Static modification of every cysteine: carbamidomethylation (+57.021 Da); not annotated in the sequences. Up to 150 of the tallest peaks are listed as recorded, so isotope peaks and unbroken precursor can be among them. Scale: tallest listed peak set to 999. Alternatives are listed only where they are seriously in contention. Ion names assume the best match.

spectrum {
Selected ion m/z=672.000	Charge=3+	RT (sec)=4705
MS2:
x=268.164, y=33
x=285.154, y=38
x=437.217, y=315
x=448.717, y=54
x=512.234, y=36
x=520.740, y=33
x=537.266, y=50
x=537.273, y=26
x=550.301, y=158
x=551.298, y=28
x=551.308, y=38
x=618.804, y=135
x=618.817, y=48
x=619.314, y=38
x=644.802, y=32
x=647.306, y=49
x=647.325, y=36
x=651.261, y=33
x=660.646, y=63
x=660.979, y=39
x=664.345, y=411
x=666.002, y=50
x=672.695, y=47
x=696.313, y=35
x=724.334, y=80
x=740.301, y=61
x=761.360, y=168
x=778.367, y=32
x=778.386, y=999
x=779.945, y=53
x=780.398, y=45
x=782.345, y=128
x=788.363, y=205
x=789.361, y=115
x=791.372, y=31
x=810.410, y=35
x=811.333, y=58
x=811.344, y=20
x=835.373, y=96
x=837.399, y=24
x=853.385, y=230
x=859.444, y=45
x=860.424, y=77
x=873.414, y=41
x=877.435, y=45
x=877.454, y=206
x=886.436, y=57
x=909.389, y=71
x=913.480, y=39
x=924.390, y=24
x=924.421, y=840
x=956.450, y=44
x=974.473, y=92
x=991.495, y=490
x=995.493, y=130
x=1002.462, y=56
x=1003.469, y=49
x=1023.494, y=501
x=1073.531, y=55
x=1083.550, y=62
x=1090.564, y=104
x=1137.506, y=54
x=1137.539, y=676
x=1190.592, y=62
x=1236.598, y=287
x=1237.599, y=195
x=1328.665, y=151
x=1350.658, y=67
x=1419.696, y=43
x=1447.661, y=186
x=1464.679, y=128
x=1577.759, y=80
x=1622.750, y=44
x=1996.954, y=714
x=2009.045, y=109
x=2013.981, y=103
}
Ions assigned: 437.217 (y3 +FDR), 550.301 (y4 +L), 664.345 (y5 +N), 778.386 (y6 +N), 877.454 (y7 +V), 991.495 (y8 +N), 1090.564 (y9 +V), 782.345 (b6), 853.385 (b7 +A), 924.421 (b8 +A), 1023.494 (b9 +V), 1137.539 (b10 +N), 1236.598 (b11 +V), 618.804 (b11(2+)), 1350.658 (b12 +N), 1464.679 (b13 +N), 1577.759 (b14 +L), 647.306 (y5-NH3), 761.360 (y6-NH3), 859.444 (y7-H2O), 860.424 (y7-NH3), 974.473 (y8-NH3), 1073.531 (y9-NH3), 537.273 (y9-NH3(2+)), 835.373 (b7-H2O), 1447.661 (b13-NH3), 724.334 (b13-NH3(2+)), 780.398 (b14-H2O(2+)), 995.493 (a9), 666.002 (p-H2O(3+)), 2013.981 (p), 285.154 (int. AVN), 551.308 (y4 isotope), 1237.599 (b11 isotope)
Best match: IDEHWTAAVNVNNLFDR
Chance of being right: 99%
Runners-up: none in contention
Modifications: none; Formula: C89H132N26O28; Theoretical neutral mass: 2012.9704 Da; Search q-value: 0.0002; Neutral mass: 2012.978 Da

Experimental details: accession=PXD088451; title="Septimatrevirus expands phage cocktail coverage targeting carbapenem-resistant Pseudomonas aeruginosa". The digesting enzyme was trypsin. MS/MS acquired on timsTOF HT.